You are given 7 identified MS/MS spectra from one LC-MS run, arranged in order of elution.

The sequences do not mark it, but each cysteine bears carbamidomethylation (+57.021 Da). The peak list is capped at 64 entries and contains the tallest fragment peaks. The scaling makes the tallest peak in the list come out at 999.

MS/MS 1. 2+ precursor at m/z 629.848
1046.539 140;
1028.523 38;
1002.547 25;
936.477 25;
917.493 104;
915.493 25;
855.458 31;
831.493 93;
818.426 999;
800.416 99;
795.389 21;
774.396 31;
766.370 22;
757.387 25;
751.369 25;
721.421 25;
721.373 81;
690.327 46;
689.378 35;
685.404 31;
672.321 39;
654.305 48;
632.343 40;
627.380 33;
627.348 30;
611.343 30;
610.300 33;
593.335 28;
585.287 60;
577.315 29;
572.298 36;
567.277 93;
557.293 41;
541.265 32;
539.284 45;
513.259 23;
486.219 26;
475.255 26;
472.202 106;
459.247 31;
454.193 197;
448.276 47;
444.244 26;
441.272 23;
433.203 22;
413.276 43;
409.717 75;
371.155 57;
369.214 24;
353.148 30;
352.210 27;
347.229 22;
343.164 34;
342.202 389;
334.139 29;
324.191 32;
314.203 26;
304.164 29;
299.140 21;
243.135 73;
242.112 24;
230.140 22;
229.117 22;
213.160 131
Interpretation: VLEVPGSETISK (99%)
Identified fragments:
1046.539 140 y10;
1028.523 38 y10-H2O;
1002.547 25 ?;
936.477 25 ?;
917.493 104 y9;
915.493 25 ?;
855.458 31 ?;
831.493 93 ?;
818.426 999 y8;
800.416 99 y8-H2O;
795.389 21 ?;
774.396 31 ?;
766.370 22 ?;
757.387 25 ?;
751.369 25 ?;
721.421 25 ?;
721.373 81 y7;
690.327 46 ?;
689.378 35 ?;
685.404 31 ?;
672.321 39 ?;
654.305 48 ?;
632.343 40 ?;
627.380 33 ?;
627.348 30 ?;
611.343 30 ?;
610.300 33 ?;
593.335 28 ?;
585.287 60 int(PGSETI);
577.315 29 y5;
572.298 36 ?;
567.277 93 ?;
557.293 41 ?;
541.265 32 ?;
539.284 45 ?;
513.259 23 ?;
486.219 26 ?;
475.255 26 ?;
472.202 106 int(PGSET);
459.247 31 y9++;
454.193 197 ?;
448.276 47 y4;
444.244 26 ?;
441.272 23 b4;
433.203 22 ?;
413.276 43 a4;
409.717 75 y8++;
371.155 57 int(PGSE);
369.214 24 ?;
353.148 30 ?;
352.210 27 ?;
347.229 22 y3;
343.164 34 ?;
342.202 389 b3;
334.139 29 ?;
324.191 32 b3-H2O;
314.203 26 a3;
304.164 29 ?;
299.140 21 ?;
243.135 73 int(LE);
242.112 24 int(PGS);
230.140 22 ?;
229.117 22 int(EV);
213.160 131 b2

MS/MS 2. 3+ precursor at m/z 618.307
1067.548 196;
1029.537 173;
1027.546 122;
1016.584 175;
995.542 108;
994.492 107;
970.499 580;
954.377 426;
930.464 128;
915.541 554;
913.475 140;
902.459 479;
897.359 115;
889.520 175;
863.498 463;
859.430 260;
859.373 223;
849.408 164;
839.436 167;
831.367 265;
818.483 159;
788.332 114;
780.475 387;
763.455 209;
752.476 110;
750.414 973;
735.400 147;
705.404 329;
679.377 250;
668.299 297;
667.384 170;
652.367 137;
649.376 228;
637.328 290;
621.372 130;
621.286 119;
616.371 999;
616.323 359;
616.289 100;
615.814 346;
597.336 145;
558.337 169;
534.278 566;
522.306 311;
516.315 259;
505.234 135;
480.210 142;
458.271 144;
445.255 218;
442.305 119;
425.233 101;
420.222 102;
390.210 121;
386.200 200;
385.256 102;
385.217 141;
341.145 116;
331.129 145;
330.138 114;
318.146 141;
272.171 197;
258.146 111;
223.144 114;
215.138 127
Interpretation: NSQLCGQAMIAYLQQK (90%)
Identified fragments:
1067.548 196 ?;
1029.537 173 ?;
1027.546 122 ?;
1016.584 175 ?;
995.542 108 ?;
994.492 107 ?;
970.499 580 ?;
954.377 426 ?;
930.464 128 ?;
915.541 554 ?;
913.475 140 ?;
902.459 479 ?;
897.359 115 ?;
889.520 175 ?;
863.498 463 y7;
859.430 260 ?;
859.373 223 b8;
849.408 164 ?;
839.436 167 ?;
831.367 265 ?;
818.483 159 ?;
788.332 114 b7;
780.475 387 ?;
763.455 209 ?;
752.476 110 ?;
750.414 973 y6;
735.400 147 ?;
705.404 329 ?;
679.377 250 y5;
668.299 297 ?;
667.384 170 ?;
652.367 137 ?;
649.376 228 ?;
637.328 290 ?;
621.372 130 ?;
621.286 119 ?;
616.371 999 ?;
616.323 359 ?;
616.289 100 ?;
615.814 346 ?;
597.336 145 ?;
558.337 169 ?;
534.278 566 ?;
522.306 311 ?;
516.315 259 y4;
505.234 135 ?;
480.210 142 ?;
458.271 144 ?;
445.255 218 ?;
442.305 119 ?;
425.233 101 ?;
420.222 102 ?;
390.210 121 ?;
386.200 200 y3-NH3;
385.256 102 ?;
385.217 141 y3-H2O;
341.145 116 ?;
331.129 145 ?;
330.138 114 b3;
318.146 141 ?;
272.171 197 ?;
258.146 111 y2-NH3;
223.144 114 ?;
215.138 127 ?

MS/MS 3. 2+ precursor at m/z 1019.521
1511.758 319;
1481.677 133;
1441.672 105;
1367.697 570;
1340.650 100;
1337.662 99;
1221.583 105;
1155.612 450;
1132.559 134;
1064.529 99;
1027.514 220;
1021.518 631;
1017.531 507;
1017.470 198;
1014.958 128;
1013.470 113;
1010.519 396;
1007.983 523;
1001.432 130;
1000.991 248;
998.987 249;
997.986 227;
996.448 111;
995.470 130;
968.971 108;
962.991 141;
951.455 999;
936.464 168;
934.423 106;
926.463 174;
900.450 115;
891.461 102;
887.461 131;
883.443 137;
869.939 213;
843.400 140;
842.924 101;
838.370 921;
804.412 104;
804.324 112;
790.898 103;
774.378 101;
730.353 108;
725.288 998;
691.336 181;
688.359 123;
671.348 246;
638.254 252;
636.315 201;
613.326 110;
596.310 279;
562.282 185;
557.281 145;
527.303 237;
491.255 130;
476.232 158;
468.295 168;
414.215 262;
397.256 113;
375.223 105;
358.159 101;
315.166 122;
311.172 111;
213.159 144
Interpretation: IWNLGSPDPNFTLDAHLK (90%)
Identified fragments:
1511.758 319 y14;
1481.677 133 ?;
1441.672 105 ?;
1367.697 570 y12;
1340.650 100 ?;
1337.662 99 ?;
1221.583 105 ?;
1155.612 450 y10;
1132.559 134 ?;
1064.529 99 ?;
1027.514 220 ?;
1021.518 631 ?;
1017.531 507 ?;
1017.470 198 ?;
1014.958 128 ?;
1013.470 113 ?;
1010.519 396 precursor-H2O++;
1007.983 523 ?;
1001.432 130 ?;
1000.991 248 ?;
998.987 249 ?;
997.986 227 ?;
996.448 111 ?;
995.470 130 ?;
968.971 108 ?;
962.991 141 y17++;
951.455 999 ?;
936.464 168 ?;
934.423 106 ?;
926.463 174 ?;
900.450 115 ?;
891.461 102 ?;
887.461 131 ?;
883.443 137 b8;
869.939 213 y16++;
843.400 140 ?;
842.924 101 ?;
838.370 921 ?;
804.412 104 y15-NH3++;
804.324 112 ?;
790.898 103 ?;
774.378 101 ?;
730.353 108 ?;
725.288 998 ?;
691.336 181 ?;
688.359 123 ?;
671.348 246 b6;
638.254 252 ?;
636.315 201 ?;
613.326 110 ?;
596.310 279 ?;
562.282 185 ?;
557.281 145 ?;
527.303 237 b4;
491.255 130 ?;
476.232 158 ?;
468.295 168 y4;
414.215 262 b3;
397.256 113 y3;
375.223 105 ?;
358.159 101 ?;
315.166 122 ?;
311.172 111 ?;
213.159 144 ?

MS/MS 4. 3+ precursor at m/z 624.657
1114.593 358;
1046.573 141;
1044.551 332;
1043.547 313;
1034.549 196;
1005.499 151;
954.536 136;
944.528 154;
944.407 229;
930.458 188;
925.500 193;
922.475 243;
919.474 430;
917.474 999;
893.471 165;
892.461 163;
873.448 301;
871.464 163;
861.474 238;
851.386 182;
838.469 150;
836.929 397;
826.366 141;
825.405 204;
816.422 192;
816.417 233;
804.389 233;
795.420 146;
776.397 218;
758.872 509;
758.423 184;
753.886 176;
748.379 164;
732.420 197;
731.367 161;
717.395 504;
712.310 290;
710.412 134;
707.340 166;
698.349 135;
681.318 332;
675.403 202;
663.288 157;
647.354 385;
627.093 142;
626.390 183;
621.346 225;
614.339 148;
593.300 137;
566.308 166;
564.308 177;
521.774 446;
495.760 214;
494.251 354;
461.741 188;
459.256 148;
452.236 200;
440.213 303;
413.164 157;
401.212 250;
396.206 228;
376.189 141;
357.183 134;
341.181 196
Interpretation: LELCELAGLDHEVVFK (90%)
Identified fragments:
1114.593 358 y10;
1046.573 141 ?;
1044.551 332 y9 13C;
1043.547 313 y9;
1034.549 196 ?;
1005.499 151 ?;
954.536 136 ?;
944.528 154 ?;
944.407 229 ?;
930.458 188 ?;
925.500 193 ?;
922.475 243 ?;
919.474 430 ?;
917.474 999 ?;
893.471 165 ?;
892.461 163 ?;
873.448 301 y7;
871.464 163 ?;
861.474 238 ?;
851.386 182 ?;
838.469 150 ?;
836.929 397 ?;
826.366 141 ?;
825.405 204 ?;
816.422 192 ?;
816.417 233 ?;
804.389 233 ?;
795.420 146 ?;
776.397 218 ?;
758.872 509 y13++;
758.423 184 y6;
753.886 176 ?;
748.379 164 ?;
732.420 197 ?;
731.367 161 b13-H2O++;
717.395 504 ?;
712.310 290 ?;
710.412 134 ?;
707.340 166 ?;
698.349 135 ?;
681.318 332 ?;
675.403 202 ?;
663.288 157 ?;
647.354 385 ?;
627.093 142 ?;
626.390 183 ?;
621.346 225 ?;
614.339 148 y11++;
593.300 137 ?;
566.308 166 ?;
564.308 177 ?;
521.774 446 ?;
495.760 214 ?;
494.251 354 ?;
461.741 188 ?;
459.256 148 ?;
452.236 200 ?;
440.213 303 ?;
413.164 157 ?;
401.212 250 ?;
396.206 228 ?;
376.189 141 ?;
357.183 134 ?;
341.181 196 ?

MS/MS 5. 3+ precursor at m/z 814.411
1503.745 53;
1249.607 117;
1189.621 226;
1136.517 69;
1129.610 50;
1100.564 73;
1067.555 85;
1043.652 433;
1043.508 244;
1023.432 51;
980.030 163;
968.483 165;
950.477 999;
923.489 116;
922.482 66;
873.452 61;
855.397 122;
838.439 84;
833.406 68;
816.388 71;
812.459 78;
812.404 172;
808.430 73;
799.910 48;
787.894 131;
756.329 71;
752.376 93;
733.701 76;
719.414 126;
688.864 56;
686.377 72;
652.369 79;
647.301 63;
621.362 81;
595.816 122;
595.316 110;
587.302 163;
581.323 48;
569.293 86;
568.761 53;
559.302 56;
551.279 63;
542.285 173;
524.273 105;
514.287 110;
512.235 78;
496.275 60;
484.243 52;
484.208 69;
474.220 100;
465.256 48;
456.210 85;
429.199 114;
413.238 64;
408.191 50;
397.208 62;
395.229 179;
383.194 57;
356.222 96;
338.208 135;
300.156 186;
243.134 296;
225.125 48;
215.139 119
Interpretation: ELLGEPDLASYSVVIVDEAHER (90%)
Identified fragments:
1503.745 53 y13;
1249.607 117 ?;
1189.621 226 ?;
1136.517 69 ?;
1129.610 50 ?;
1100.564 73 ?;
1067.555 85 y9;
1043.652 433 ?;
1043.508 244 y19++;
1023.432 51 ?;
980.030 163 ?;
968.483 165 y8;
950.477 999 y17++;
923.489 116 ?;
922.482 66 ?;
873.452 61 ?;
855.397 122 y7;
838.439 84 ?;
833.406 68 ?;
816.388 71 ?;
812.459 78 ?;
812.404 172 ?;
808.430 73 ?;
799.910 48 ?;
787.894 131 y14++;
756.329 71 y6;
752.376 93 y13++;
733.701 76 y20+++;
719.414 126 ?;
688.864 56 ?;
686.377 72 ?;
652.369 79 ?;
647.301 63 int(PDLASY);
621.362 81 ?;
595.816 122 ?;
595.316 110 ?;
587.302 163 ?;
581.323 48 ?;
569.293 86 ?;
568.761 53 ?;
559.302 56 ?;
551.279 63 ?;
542.285 173 b5;
524.273 105 b5-H2O;
514.287 110 a5;
512.235 78 ?;
496.275 60 ?;
484.243 52 int(PDLAS);
484.208 69 ?;
474.220 100 ?;
465.256 48 ?;
456.210 85 ?;
429.199 114 ?;
413.238 64 b4;
408.191 50 ?;
397.208 62 int(LGEP);
395.229 179 b4-H2O;
383.194 57 ?;
356.222 96 b3;
338.208 135 b3-H2O;
300.156 186 int(LGE);
243.134 296 b2;
225.125 48 b2-H2O;
215.139 119 a2
Further peaks fit a co-eluting peptide: GIPDQHSCGALIPAVDISDVFAR [z=3] - b4 383.194, b10 1023.432, b11 1136.517, y11 1189.621, b12 1249.607

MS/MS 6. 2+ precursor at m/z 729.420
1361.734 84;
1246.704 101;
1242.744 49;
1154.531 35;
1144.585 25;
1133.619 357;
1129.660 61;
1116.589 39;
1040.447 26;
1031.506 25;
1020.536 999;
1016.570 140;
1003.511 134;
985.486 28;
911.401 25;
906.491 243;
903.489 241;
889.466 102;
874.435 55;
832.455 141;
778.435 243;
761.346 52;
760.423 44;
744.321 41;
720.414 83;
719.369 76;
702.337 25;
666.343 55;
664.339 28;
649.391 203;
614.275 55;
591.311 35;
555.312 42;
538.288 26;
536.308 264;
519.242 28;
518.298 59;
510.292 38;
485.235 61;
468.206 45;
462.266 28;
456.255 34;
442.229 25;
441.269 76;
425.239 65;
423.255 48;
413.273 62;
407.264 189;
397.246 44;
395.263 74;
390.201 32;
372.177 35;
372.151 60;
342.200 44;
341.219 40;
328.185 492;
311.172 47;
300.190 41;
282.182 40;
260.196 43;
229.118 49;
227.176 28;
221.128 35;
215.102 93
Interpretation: QSILLALQELSSR (99%)
Identified fragments:
1361.734 84 ?;
1246.704 101 ?;
1242.744 49 y11;
1154.531 35 ?;
1144.585 25 ?;
1133.619 357 ?;
1129.660 61 y10;
1116.589 39 ?;
1040.447 26 ?;
1031.506 25 ?;
1020.536 999 ?;
1016.570 140 y9;
1003.511 134 ?;
985.486 28 ?;
911.401 25 ?;
906.491 243 ?;
903.489 241 y8;
889.466 102 ?;
874.435 55 ?;
832.455 141 y7;
778.435 243 ?;
761.346 52 ?;
760.423 44 ?;
744.321 41 ?;
720.414 83 precursor-H2O++;
719.369 76 y6;
702.337 25 y6-NH3;
666.343 55 ?;
664.339 28 ?;
649.391 203 ?;
614.275 55 ?;
591.311 35 y5;
555.312 42 ?;
538.288 26 ?;
536.308 264 ?;
519.242 28 ?;
518.298 59 ?;
510.292 38 ?;
485.235 61 ?;
468.206 45 ?;
462.266 28 y4;
456.255 34 ?;
442.229 25 ?;
441.269 76 ?;
425.239 65 b4-NH3;
423.255 48 ?;
413.273 62 ?;
407.264 189 ?;
397.246 44 ?;
395.263 74 ?;
390.201 32 ?;
372.177 35 ?;
372.151 60 ?;
342.200 44 ?;
341.219 40 ?;
328.185 492 ?;
311.172 47 b3-H2O;
300.190 41 ?;
282.182 40 ?;
260.196 43 ?;
229.118 49 ?;
227.176 28 ?;
221.128 35 ?;
215.102 93 ?

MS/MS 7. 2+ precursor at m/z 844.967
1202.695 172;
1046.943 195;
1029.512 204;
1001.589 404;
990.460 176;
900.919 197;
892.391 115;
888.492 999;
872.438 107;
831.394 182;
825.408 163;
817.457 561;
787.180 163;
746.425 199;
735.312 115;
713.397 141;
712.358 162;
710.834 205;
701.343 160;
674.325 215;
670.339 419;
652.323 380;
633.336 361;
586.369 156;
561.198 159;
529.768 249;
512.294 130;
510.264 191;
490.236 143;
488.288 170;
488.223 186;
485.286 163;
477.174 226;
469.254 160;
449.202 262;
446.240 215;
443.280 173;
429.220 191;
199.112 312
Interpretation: SDTIASLLAALMEVVR (90%)
Identified fragments:
1202.695 172 ?;
1046.943 195 ?;
1029.512 204 ?;
1001.589 404 y9;
990.460 176 ?;
900.919 197 ?;
892.391 115 ?;
888.492 999 y8;
872.438 107 ?;
831.394 182 ?;
825.408 163 ?;
817.457 561 y7;
787.180 163 ?;
746.425 199 y6;
735.312 115 ?;
713.397 141 ?;
712.358 162 ?;
710.834 205 ?;
701.343 160 ?;
674.325 215 ?;
670.339 419 b7-H2O;
652.323 380 ?;
633.336 361 y5;
586.369 156 ?;
561.198 159 ?;
529.768 249 ?;
512.294 130 ?;
510.264 191 ?;
490.236 143 ?;
488.288 170 ?;
488.223 186 ?;
485.286 163 ?;
477.174 226 ?;
469.254 160 ?;
449.202 262 ?;
446.240 215 ?;
443.280 173 ?;
429.220 191 ?;
199.112 312 ?

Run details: The sample was taken from Arabidopsis thaliana. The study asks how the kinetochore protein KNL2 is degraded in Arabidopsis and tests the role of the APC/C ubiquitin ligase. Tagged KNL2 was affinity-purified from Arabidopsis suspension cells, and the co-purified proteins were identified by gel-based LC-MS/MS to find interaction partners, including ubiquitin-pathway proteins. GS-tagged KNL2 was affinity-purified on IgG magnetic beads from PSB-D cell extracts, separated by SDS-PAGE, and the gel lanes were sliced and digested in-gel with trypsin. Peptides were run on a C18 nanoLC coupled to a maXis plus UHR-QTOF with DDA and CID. Sample conditions: extract: IgG bead affinity purification, in-gel tryptic digest. Protein digestion was performed with trypsin. Mass spectrometer: maXis.